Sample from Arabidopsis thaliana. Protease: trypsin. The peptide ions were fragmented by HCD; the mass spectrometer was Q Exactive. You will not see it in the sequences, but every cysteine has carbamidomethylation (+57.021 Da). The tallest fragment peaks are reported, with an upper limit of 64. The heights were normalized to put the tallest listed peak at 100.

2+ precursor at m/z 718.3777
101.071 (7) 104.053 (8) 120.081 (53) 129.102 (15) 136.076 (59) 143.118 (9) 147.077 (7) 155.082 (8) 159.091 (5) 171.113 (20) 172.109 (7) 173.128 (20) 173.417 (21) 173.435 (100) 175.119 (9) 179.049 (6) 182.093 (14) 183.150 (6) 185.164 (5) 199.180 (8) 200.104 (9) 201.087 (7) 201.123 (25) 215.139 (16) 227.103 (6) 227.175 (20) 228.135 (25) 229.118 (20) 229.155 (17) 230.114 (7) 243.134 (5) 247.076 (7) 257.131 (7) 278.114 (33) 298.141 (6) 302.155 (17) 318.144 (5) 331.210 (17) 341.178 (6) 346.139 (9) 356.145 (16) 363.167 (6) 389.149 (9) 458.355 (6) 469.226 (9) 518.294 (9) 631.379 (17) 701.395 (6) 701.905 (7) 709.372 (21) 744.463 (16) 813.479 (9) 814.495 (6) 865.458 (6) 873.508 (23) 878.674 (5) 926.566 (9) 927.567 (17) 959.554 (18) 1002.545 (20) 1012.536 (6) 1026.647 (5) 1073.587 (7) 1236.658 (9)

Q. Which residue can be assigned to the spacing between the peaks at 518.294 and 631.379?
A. They sit 113.085 apart, and that matches leucine or isoleucine (L/I) (residue mass 113.084).

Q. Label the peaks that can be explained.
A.
175.119	y1 +R
518.294	y4 +ETL
631.379	y5 +I
744.463	y6 +L
873.508	y7 +E
1002.545	y8 +E
1073.587	y9 +A
1236.658	y10 +Y
200.104	b2 +QA
363.167	b3 +Y
182.093	b2-18
346.139	b3-17
101.071	a1
172.109	a2
709.372	precursor-18^2+
136.076	imm Y

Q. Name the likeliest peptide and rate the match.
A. QAYAEELIETLR
Reliability: 0.99
Close rivals: none found

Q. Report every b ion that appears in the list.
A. b2 and b3.

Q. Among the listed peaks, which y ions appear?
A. y1, y4, y5, y6, y7, y8, y9 and y10.